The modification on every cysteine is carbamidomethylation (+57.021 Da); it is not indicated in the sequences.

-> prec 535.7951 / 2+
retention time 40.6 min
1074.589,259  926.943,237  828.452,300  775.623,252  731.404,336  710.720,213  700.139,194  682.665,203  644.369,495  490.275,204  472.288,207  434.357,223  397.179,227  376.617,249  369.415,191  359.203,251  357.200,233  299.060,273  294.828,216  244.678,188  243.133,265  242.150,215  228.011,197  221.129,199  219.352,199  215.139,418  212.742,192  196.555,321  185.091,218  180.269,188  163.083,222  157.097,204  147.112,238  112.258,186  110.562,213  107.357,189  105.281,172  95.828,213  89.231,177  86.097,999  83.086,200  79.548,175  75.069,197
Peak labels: 359.20 y3 | 472.29 y4 | 644.37 y6 | 731.40 y7 | 828.45 y8 | 243.13 b2 | 357.20 y7-H2O²⁺ | 215.14 a2 | 86.10 Imm-L/I
Proposed peptide: LEPSATLPSR, 0.99
Monoisotopic mass: 1069.5768 Da
Intensity explained: 33%
Backbone bonds with an ion: 5 of 9
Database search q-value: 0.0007
Protein: Spectrin beta chain (SPTBN2, A0A671YL46)
Protein positions: 2197-2206
Measured neutral mass: 1069.576 Da

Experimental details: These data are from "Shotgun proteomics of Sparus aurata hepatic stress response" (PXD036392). This sample is of Sparus aurata origin. Experimental condition: material: liver; trial: net handling; time: 45 days. Protease for the digest: trypsin. Source instrument: Q Exactive.